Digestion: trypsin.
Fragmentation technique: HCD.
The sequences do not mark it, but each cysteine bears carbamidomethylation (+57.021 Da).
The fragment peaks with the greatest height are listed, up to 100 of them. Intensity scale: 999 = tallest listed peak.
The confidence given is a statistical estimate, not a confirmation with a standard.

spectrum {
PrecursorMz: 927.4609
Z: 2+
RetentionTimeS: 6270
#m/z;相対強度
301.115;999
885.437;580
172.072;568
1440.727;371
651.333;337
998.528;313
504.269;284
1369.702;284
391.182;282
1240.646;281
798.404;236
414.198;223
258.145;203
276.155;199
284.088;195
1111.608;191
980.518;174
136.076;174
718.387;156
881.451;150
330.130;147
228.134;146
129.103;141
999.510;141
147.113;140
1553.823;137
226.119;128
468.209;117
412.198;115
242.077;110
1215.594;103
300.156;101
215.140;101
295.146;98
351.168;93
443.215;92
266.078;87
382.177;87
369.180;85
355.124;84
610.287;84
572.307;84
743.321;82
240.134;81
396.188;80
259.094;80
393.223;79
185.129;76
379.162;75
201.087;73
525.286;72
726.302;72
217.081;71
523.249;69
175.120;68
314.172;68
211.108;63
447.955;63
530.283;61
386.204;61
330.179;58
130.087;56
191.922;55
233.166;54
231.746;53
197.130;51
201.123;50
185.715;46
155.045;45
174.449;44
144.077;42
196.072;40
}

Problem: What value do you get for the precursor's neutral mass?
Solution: Take the m/z, subtract 1.00728, multiply what remains by 2, and you get 1852.907 Da.

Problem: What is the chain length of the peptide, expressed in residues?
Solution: It has 16 residues.

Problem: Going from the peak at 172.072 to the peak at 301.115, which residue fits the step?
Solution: The step is 129.043; glutamate (E) has residue mass 129.043 and matches it.

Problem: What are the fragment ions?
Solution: y1-H2O = 129.103; y1-NH3 = 130.087; a2 = 144.077; y1 = 147.113; b2-NH3 = 155.045; b2 = 172.072; internal LA = 185.129; internal AE = 201.087; internal LS = 201.123; y2-H2O = 258.145; internal EE = 259.094; y2 = 276.155; b3-NH3 = 284.088; internal FF = 295.146; internal GEL = 300.156; b3 = 301.115; internal ELA = 314.172; internal AEE = 330.130; internal SFF = 382.177; a4 = 386.204; y3 = 391.182; b4-H2O = 396.188; b4 = 414.198; internal ELAE = 443.215; b5-NH3 = 468.209; y4 = 504.269; y5 = 651.333; b7-NH3 = 726.302; b7 = 743.321; y6 = 798.404; y7 = 885.437; y8-H2O = 980.518; y8 = 998.528; y9 = 1111.608; y10 = 1240.646; y11 = 1369.702; y12 = 1440.727; y13 = 1553.823

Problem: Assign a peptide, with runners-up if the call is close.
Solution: NGELAEELLSFFLDEK
Certainty: high, 99%

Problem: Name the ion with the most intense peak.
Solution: m/z 301.115 is identified as b3, representing the first 3 residues (NGE), charge 1+.

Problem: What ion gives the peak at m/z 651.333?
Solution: m/z 651.333, ion y5, the last 5 residues (FLDEK), charge 1+.

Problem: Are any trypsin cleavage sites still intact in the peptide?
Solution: No missed cleavages.

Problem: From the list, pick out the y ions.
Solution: y1, y2, y3, y4, y5, y6, y7, y8, y9, y10, y11, y12 and y13.